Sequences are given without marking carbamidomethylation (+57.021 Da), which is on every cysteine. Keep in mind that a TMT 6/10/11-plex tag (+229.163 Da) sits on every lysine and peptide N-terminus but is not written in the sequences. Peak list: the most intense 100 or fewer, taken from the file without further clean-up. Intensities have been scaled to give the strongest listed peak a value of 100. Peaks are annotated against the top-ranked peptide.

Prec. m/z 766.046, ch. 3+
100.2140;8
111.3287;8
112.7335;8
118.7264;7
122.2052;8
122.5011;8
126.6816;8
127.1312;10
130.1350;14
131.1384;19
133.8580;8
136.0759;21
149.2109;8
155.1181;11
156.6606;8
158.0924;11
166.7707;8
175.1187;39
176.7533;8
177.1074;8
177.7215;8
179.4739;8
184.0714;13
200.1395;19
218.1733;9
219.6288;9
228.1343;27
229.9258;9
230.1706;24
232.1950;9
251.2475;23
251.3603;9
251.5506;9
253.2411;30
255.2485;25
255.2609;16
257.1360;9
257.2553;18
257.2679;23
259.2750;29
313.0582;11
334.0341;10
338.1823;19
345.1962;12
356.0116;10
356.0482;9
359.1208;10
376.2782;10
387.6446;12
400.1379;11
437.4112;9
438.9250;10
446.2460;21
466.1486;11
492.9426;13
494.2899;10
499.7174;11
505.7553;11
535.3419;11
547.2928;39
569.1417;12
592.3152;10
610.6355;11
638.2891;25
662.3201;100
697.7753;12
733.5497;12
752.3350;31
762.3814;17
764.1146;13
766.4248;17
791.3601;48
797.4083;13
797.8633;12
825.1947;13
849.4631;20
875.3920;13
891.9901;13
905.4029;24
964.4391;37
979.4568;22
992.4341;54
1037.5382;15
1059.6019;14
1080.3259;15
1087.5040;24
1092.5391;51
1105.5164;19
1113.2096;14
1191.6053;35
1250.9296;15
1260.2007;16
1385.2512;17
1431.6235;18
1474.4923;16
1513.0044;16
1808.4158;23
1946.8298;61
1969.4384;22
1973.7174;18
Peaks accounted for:
175.1187  y1
338.1823  y2
638.2891  y5
752.3350  y6
979.4568  y8
1092.5391  y9
1191.6053  y10
345.1962  b1
446.2460  b2
547.2928  b3
662.3201  b4
791.3601  b5
905.4029  b6
992.4341  b7
1105.5164  b8
158.0924  y1-NH3
1087.5040  b8-H2O
964.4391  a7
359.1208  internal-N[Deamidated]EN
136.0759  immonium Y
230.1706  tag ion
127.1312  reporter ion
130.1350  reporter ion
131.1384  reporter ion
Sequence: DTTN[Deamidated]ENSLVLNINGNEYR
Confidence in the match: confident, 99%
Monoisotopic mass: 2295.1182 Da
Backbone bonds with an ion: 14 of 17
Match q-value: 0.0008

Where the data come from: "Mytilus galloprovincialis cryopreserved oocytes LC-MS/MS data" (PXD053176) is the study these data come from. The sample was prepared from Mytilus galloprovincialis. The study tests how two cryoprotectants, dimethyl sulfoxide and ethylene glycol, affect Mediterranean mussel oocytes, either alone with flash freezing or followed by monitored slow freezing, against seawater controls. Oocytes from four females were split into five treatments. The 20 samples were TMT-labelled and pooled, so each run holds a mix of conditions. The sample: material: oocytes; multiplexed conditions: seawater control, DMSO 1.5 M, ethylene glycol 1.5 M, each cryoprotectant with flash freezing or monitored slow freezing; fraction: 2. Enzymatic digestion was performed using trypsin. Instrument used: LTQ Orbitrap Elite.